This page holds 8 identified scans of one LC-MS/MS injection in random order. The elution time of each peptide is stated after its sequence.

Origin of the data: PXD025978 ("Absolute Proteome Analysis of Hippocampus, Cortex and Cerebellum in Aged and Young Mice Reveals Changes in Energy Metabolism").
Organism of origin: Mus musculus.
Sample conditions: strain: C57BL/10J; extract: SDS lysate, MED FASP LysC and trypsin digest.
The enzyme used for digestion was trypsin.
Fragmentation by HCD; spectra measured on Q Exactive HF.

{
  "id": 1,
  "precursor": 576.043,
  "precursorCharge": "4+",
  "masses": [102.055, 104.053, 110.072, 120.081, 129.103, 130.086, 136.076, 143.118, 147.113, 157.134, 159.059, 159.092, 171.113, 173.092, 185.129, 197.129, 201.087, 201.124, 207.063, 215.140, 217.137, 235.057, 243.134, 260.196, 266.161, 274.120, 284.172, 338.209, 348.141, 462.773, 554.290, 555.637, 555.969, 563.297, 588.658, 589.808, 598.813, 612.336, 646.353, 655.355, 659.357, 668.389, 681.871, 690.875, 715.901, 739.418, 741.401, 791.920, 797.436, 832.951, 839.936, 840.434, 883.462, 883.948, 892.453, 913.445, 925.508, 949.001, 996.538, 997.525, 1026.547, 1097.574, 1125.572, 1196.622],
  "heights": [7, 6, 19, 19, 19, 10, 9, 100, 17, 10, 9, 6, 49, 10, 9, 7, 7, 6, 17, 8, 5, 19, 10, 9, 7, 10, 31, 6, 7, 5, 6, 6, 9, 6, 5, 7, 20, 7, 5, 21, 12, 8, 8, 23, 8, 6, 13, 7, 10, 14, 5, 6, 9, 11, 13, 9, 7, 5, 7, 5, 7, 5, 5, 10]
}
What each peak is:
147.113 → y1 +K
284.172 → y2 +H
668.389 → y5 +RLD
739.418 → y6 +A
925.508 → y7 +W
996.538 → y8 +A
1125.572 → y9 +E
563.297 → y9^2
1196.622 → y10 +A
598.813 → y10^2
655.355 → y11^2 +I
690.875 → y12^2 +A
741.401 → y13^2 +T
791.920 → y14^2 +T
892.453 → y16^2 +SN
949.001 → y17^2 +L
171.113 → b2 +AV
274.120 → b3 +C
129.103 → y1-H2O
130.086 → y1-NH3
266.161 → y2-H2O
554.290 → y9-H2O^2
589.808 → y10-H2O^2
646.353 → y11-H2O^2
681.871 → y12-H2O^2
839.936 → y15-H2O^2
840.434 → y15-NH3^2
883.462 → y16-H2O^2
883.948 → y16-NH3^2
143.118 → a2
157.134 → int(AI-CO)
173.092 → int(TA)
185.129 → int(AI)
201.087 → int(AE)
201.124 → int(LS)
207.063 → int(CM-CO)
235.057 → int(CM)
348.141 → int(CML)
102.055 → E immonium
104.053 → M immonium
110.072 → H immonium
159.092 → W immonium
Sequence: AVCMLSNTTAIAEAWARLDHK (almost certain, 99%)
RT (min): 97.5

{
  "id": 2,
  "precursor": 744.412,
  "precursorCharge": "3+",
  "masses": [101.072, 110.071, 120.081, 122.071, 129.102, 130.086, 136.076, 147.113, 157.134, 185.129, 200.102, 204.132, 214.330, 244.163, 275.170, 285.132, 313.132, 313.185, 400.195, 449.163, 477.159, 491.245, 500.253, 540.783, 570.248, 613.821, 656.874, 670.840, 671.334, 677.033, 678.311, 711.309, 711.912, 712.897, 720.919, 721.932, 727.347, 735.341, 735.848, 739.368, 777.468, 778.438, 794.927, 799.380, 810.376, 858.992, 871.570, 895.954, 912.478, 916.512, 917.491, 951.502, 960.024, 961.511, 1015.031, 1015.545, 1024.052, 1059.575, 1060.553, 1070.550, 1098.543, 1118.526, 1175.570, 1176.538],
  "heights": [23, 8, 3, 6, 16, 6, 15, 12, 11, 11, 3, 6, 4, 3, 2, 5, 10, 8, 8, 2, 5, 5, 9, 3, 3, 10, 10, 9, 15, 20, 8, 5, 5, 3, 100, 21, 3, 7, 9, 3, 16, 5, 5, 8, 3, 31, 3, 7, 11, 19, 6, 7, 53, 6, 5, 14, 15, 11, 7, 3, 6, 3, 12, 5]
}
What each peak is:
147.113 → y1 +K
720.919 → y12^2
777.468 → y13^2 +I
858.992 → y14^2 +Y
916.512 → y15^2 +D
960.024 → y16^2 +S
1024.052 → y17^2 +Q
1059.575 → y18^2 +A
185.129 → b2 +IA
313.185 → b3 +Q
678.311 → b6 +SDY
129.102 → y1-H2O
130.086 → y1-NH3
711.912 → y12-H2O^2
951.502 → y16-NH3^2
1015.545 → y17-NH3^2
157.134 → a2
200.102 → int(AQ)
101.072 → Q immonium
136.076 → Y immonium
Sequence: IAQSDYIPTQQDVLRTRVK (almost certain, 99%)
RT (min): 61.9

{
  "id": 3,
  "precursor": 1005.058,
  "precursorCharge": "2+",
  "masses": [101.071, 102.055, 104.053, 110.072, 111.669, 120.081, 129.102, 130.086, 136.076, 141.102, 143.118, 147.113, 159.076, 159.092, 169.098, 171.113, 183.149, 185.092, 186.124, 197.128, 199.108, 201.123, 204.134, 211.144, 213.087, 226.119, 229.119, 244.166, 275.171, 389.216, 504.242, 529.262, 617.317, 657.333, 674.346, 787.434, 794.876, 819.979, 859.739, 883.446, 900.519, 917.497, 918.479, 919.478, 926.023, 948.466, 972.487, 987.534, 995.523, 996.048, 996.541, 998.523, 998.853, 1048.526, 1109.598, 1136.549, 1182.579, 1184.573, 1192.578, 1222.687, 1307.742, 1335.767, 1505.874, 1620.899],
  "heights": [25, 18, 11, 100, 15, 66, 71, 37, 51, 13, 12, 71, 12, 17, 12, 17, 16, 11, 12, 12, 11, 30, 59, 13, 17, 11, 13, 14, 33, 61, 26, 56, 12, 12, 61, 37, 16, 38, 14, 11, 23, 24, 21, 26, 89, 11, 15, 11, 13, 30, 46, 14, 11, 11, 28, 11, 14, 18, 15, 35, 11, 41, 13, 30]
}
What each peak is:
147.113 → y1 +K
204.134 → y2 +G
275.171 → y3 +A
389.216 → y4 +N
504.242 → y5 +D
674.346 → y7 +GL
787.434 → y8 +L
900.519 → y9 +L
819.979 → y15^2
926.023 → y17^2 +PD
159.076 → b2 +SA
1109.598 → b10
1222.687 → b11 +L
1335.767 → b12 +L
1505.874 → b14 +GL
1620.899 → b15 +D
129.102 → y1-H2O
130.086 → y1-NH3
186.124 → y2-H2O
917.497 → y17-NH3^2
996.048 → p-H2O^2
996.541 → p-NH3^2
141.102 → int(AP-CO)
143.118 → int(LG-CO)
169.098 → int(AP)
171.113 → int(LG)
185.092 → int(PD-CO)
201.123 → int(EV-CO)
213.087 → int(PD)
229.119 → int(EV)
101.071 → Q immonium
102.055 → E immonium
Sequence: SAPDQEVRILLLGLDNAGK (almost certain, 99%)
RT (min): 104.4

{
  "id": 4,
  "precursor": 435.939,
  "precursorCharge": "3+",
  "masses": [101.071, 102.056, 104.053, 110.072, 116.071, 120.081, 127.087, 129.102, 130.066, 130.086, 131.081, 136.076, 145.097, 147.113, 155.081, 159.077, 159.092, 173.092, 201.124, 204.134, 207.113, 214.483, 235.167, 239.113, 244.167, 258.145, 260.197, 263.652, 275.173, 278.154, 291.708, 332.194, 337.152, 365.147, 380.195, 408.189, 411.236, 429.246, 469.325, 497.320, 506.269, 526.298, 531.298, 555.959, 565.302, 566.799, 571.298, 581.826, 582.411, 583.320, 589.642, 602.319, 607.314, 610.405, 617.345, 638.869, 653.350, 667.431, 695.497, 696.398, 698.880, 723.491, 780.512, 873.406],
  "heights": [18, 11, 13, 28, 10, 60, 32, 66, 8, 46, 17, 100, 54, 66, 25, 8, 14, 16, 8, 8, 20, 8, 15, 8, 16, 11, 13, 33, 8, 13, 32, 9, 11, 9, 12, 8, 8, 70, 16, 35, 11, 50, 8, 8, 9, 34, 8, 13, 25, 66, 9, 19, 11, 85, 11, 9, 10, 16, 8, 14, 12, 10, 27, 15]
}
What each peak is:
147.113 → y1 +K
204.134 → y2 +G
275.173 → y3 +A
332.194 → y4 +G
429.246 → y5 +P
526.298 → y6 +P
263.652 → y6^2
583.320 → y7 +G
696.398 → y8 +L
497.320 → b5
610.405 → b6 +L
723.491 → b7 +L
780.512 → b8 +G
129.102 → y1-H2O
130.086 → y1-NH3
258.145 → y3-NH3
469.325 → a5
582.411 → a6
695.497 → a7
380.195 → int(PPGAG)
Sequence: GIRAVLLGPPGAGK (almost certain, 99%)
RT (min): 61.3

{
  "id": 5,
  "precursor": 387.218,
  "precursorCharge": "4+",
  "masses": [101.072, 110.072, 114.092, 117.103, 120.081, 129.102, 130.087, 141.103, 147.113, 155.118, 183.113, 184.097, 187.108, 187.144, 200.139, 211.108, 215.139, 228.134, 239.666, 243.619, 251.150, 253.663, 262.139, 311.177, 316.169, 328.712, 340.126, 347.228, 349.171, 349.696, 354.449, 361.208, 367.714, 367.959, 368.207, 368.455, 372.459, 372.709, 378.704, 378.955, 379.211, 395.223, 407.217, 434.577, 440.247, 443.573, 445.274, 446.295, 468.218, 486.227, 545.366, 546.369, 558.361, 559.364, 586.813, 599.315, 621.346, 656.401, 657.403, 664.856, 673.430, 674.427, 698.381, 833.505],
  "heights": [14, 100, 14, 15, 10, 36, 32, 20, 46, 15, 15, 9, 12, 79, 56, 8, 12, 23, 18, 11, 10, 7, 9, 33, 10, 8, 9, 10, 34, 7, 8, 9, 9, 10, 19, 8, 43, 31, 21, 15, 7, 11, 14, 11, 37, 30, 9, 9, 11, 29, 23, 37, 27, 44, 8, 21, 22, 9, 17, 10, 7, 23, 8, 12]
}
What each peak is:
147.113 → y1 +K
262.139 → y2 +D
349.171 → y3 +S
486.227 → y4 +H
243.619 → y4^2
599.315 → y5 +L
698.381 → y6 +V
349.696 → y6^2
440.247 → y11^3
228.134 → b2 +NI
129.102 → y1-H2O
130.087 → y1-NH3
468.218 → y4-H2O
211.108 → b2-NH3
200.139 → a2
340.126 → int(HSD)
110.072 → H immonium
Sequence: NIVRLHDVLHSDK (almost certain, 99%)
RT (min): 43.2

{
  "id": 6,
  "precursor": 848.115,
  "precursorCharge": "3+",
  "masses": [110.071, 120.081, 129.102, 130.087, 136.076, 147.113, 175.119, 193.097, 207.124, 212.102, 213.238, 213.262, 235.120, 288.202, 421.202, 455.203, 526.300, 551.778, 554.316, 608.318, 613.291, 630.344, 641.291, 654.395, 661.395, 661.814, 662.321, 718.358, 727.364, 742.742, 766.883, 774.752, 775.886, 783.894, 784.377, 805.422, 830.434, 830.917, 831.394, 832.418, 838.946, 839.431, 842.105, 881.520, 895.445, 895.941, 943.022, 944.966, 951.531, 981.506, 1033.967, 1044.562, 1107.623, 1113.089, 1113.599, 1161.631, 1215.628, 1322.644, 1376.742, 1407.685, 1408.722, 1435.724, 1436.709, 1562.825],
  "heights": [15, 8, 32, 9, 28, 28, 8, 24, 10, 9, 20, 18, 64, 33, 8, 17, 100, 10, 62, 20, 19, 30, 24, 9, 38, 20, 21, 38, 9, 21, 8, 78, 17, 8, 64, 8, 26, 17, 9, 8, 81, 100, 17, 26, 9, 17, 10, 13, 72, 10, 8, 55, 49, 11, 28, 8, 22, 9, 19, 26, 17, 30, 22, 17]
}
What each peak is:
147.113 → y1 +K
526.300 → y5
654.395 → y6 +K
881.520 → y9 +GAV
1107.623 → y11 +PE
554.316 → y11^2
951.531 → y18^2
1044.562 → y19^2 +W
1113.089 → y20^2 +H
1161.631 → y21^2 +P
774.752 → y21^3
455.203 → b4
641.291 → b5 +W
1322.644 → b11
661.814 → b11^2
1435.724 → b12 +L
718.358 → b12^2
766.883 → b13^2 +P
831.394 → b14^2 +E
895.445 → b16^2 +GA
944.966 → b17^2 +V
129.102 → y1-H2O
130.087 → y1-NH3
943.022 → y18-NH3^2
193.097 → a2
613.291 → a5
842.105 → p-H2O^3
207.124 → int(PH-CO)
235.120 → int(PH)
421.202 → int(PHW)
110.071 → H immonium
136.076 → Y immonium
662.321 → b11^2 iso1
895.941 → b16^2 iso1
Sequence: GYPHWPARIDELPEGAVKPPANK (almost certain, 99%)
RT (min): 70.9

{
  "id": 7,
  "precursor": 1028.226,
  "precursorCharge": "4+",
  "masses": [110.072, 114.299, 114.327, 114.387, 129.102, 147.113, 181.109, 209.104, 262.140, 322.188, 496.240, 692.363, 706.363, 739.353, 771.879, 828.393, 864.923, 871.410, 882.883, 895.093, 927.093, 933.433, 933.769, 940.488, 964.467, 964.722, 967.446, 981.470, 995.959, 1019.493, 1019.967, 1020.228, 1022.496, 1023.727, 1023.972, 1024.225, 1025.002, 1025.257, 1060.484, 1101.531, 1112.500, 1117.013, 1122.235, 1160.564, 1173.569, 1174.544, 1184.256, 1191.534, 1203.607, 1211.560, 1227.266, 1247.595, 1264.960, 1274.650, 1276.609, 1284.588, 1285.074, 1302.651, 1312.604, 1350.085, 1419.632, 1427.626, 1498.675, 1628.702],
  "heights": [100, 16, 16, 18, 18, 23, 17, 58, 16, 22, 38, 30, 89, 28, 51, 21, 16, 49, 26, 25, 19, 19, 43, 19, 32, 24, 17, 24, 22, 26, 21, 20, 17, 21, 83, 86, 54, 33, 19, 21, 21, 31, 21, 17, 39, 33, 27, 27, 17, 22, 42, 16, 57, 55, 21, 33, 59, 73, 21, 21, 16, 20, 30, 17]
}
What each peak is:
147.113 → y1 +K
262.140 → y2 +D
496.240 → y4 +SF
739.353 → y7 +SGV
981.470 → y9 +NQ
1211.560 → y11 +TE
1312.604 → y12 +T
1427.626 → y13 +D
1498.675 → y14 +A
882.883 → y16^2 +HE
1060.484 → y19^2 +NQI
1191.534 → y21^2 +FD
1284.588 → y22^2 +W
1350.085 → y23^2 +M
1203.607 → b11
1274.650 → b12 +A
706.363 → b13^2 +H
771.879 → b14^2 +M
864.923 → b15^2 +W
995.959 → b17^2 +FD
1117.013 → b19^2 +NQ
1173.569 → b20^2 +I
828.393 → b21^3 +H
871.410 → b22^3 +E
895.093 → b23^3 +A
933.433 → b24^3 +D
129.102 → y1-H2O
1023.727 → p-H2O^4
1023.972 → p-NH3^4
181.109 → int(AH-CO)
209.104 → int(AH)
110.072 → H immonium
933.769 → b24^3 iso1
1024.225 → p-NH3^4 iso1
Sequence: TGTLTQNRMTVAHMWFDNQIHEADTTENQSGVSFDK (almost certain, 99%)
RT (min): 80.6

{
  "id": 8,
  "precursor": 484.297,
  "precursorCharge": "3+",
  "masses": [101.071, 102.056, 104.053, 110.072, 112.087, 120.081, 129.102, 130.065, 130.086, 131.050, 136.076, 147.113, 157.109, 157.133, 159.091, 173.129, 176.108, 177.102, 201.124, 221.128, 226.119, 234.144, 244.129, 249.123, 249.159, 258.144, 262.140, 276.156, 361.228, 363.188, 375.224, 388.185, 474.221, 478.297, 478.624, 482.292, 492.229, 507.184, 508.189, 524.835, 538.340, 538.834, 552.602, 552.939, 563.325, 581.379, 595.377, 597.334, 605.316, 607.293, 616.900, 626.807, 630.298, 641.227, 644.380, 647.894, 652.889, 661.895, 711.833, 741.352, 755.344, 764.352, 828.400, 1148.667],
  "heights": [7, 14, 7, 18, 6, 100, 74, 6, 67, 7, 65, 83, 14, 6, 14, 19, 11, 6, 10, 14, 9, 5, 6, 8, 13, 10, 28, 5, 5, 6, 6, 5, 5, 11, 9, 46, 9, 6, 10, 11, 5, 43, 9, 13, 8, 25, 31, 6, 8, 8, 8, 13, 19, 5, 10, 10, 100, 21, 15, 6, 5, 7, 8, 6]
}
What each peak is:
147.113 → y1 +K
262.140 → y2 +D
375.224 → y3 +I
647.894 → y11^2
361.228 → b6^2
482.292 → b8^2 +LE
538.834 → b9^2 +I
595.377 → b10^2 +I
652.889 → b11^2 +D
129.102 → y1-H2O
130.086 → y1-NH3
244.129 → y2-H2O
644.380 → b11-NH3^2
478.297 → p-H2O^3
478.624 → p-NH3^3
581.379 → int(PTLRL)
102.056 → E immonium
112.087 → R-NH3 immonium
Sequence: RPPTLRLEIIDK (almost certain, 99%)
RT (min): 61.4